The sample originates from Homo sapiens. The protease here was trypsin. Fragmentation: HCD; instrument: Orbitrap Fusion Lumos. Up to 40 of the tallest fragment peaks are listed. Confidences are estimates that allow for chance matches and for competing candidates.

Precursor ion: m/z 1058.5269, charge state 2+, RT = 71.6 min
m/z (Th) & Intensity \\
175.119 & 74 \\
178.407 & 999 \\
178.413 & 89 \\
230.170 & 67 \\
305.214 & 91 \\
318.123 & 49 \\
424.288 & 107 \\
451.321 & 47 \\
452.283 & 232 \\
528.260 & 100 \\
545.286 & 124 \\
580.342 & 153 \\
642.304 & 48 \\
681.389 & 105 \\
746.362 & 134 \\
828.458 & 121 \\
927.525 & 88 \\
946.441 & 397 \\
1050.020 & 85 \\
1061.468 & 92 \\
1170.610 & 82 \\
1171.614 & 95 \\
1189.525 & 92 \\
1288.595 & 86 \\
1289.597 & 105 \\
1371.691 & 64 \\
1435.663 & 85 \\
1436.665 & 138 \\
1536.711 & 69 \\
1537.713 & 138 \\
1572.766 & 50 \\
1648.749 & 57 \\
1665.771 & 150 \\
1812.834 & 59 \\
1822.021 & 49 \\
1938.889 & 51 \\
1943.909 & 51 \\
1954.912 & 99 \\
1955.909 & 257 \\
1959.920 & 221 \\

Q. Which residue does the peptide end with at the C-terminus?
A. Arginine [R].

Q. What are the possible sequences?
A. (+304.21)-FQTFVQDAESNPLC(+57.02)R, 0.99

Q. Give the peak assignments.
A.
946.44: y8
452.28: b1
580.34: b2
1436.67: y12 13C
746.36: y6
545.29: y4
828.46: b4
424.29: a1
681.39: b3
1289.60: y11 13C
528.26: y4-NH3
1171.61: b7 13C
1061.47: y9
1189.53: y10
305.21: whole tag
927.53: b5
1288.60: y11
1435.66: y12
1050.02: prec-NH3++
1170.61: b7
175.12: y1
1536.71: y13
318.12: y2-NH3
642.30: y5-NH3

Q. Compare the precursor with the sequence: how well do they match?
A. +0.6 ppm, based on a calculated m/z of 1058.5263.

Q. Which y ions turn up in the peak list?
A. y1, y4, y6, y8, y9, y10, y11, y12 and y13.

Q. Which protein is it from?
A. Rho guanine nucleotide exchange factor 12 (ARHGEF12, Q9NZN5), residues 908 to 922.